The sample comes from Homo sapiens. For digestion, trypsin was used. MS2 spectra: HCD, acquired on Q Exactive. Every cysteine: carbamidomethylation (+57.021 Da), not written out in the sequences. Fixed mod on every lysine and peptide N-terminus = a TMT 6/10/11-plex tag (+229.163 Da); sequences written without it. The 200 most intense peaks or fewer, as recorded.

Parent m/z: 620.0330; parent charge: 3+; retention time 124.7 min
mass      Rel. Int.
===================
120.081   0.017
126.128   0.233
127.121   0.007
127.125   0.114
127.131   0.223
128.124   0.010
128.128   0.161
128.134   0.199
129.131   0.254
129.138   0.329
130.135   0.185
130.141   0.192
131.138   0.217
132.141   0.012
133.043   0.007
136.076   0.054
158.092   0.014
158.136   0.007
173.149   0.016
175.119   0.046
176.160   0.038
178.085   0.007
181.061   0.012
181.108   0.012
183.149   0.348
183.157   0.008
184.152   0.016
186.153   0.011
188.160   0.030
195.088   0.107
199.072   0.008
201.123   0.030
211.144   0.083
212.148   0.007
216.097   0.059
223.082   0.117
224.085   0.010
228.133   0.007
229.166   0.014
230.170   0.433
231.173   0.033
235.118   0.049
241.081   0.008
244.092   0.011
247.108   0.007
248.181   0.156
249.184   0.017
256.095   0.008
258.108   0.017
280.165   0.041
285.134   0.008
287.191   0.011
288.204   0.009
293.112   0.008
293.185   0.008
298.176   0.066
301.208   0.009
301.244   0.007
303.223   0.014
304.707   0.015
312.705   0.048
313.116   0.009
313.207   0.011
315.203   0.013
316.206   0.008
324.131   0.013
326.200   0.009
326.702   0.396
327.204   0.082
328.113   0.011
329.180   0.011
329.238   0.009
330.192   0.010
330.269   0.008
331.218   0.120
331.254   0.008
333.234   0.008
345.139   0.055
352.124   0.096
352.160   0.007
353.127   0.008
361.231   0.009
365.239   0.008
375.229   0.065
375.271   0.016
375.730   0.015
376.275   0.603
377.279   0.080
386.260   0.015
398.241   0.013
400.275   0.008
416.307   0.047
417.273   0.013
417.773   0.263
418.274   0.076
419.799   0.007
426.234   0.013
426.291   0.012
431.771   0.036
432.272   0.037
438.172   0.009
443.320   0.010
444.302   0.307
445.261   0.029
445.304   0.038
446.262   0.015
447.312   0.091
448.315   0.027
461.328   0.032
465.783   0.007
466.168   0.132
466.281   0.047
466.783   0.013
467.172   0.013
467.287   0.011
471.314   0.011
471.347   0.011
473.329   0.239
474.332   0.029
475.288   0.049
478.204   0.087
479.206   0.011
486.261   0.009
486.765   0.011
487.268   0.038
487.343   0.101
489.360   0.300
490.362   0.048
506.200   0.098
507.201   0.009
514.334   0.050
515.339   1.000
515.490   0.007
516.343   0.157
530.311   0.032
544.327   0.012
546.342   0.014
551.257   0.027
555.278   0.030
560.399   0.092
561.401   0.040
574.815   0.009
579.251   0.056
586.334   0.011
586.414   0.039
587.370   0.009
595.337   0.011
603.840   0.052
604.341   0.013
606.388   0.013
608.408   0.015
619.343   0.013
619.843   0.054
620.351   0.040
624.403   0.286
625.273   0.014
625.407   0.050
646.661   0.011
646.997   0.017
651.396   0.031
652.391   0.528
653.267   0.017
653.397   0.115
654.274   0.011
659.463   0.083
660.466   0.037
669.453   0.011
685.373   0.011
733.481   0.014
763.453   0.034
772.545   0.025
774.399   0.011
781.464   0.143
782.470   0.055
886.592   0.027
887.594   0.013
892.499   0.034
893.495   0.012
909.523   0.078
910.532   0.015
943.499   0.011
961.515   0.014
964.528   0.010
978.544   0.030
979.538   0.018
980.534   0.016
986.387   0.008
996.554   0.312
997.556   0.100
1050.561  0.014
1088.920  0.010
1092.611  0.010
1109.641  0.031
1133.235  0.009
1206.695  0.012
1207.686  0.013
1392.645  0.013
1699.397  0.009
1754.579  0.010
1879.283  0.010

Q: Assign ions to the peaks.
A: [(376.275, "y1"), (489.360, "y2"), (781.464, "y4"), (909.523, "y5"), (996.554, "y6"), (1109.641, "y7"), (1206.695, "y8"), (331.218, "b1"), (444.302, "b2"), (515.339, "b3"), (652.391, "b4"), (326.702, "b4++"), (375.229, "b5++"), (431.771, "b6++"), (475.288, "b7++"), (603.840, "b9++"), (685.373, "b10++"), (471.347, "y2-H2O"), (763.453, "y4-H2O"), (892.499, "y5-NH3"), (978.544, "y6-H2O"), (1092.611, "y7-NH3"), (595.337, "y8-NH3++"), (426.291, "b2-H2O"), (466.281, "b7-H2O++"), (530.311, "b8-H2O++"), (303.223, "a1"), (416.307, "a2"), (487.343, "a3"), (624.403, "a4"), (183.149, "internal PI-CO"), (201.123, "internal IS"), (211.144, "internal PI"), (216.097, "internal SQ"), (235.118, "internal HP"), (258.108, "internal QE"), (280.165, "internal PIS-H2O"), (293.112, "internal EY"), (298.176, "internal PIS"), (329.180, "internal ISQ"), (345.139, "internal SQE"), (426.234, "internal PISQ"), (555.278, "internal PISQE"), (136.076, "immonium Y"), (230.170, "whole tag"), (126.128, "reporter"), (127.121, "reporter"), (127.125, "reporter"), (127.131, "reporter"), (128.124, "reporter"), (128.128, "reporter"), (128.134, "reporter"), (129.131, "reporter"), (129.138, "reporter"), (130.135, "reporter"), (130.141, "reporter"), (131.138, "reporter"), (132.141, "reporter M+1"), (184.152, "internal PI-CO M+1"), (212.148, "internal PI M+1"), (231.173, "whole tag M+1"), (327.204, "b4++ M+1"), (375.730, "b5++ M+1"), (377.279, "y1 M+1"), (432.272, "b6++ M+1"), (445.304, "b2 M+1"), (466.783, "b7-H2O++ M+1"), (467.287, "b7-H2O++ M+2"), (490.362, "y2 M+1"), (516.343, "b3 M+1"), (604.341, "b9++ M+1"), (625.407, "a4 M+1"), (653.397, "b4 M+1"), (782.470, "y4 M+1"), (893.495, "y5-NH3 M+1"), (910.532, "y5 M+1"), (997.556, "y6 M+1")]

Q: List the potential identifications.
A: TLAHPISQEYLK
ID confidence: 0.99

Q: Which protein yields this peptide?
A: Conserved oligomeric Golgi complex subunit 1 (COG1, Q8WTW3), residues 337 to 348.

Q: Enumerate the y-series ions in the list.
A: y1, y2, y4, y5, y6, y7 and y8.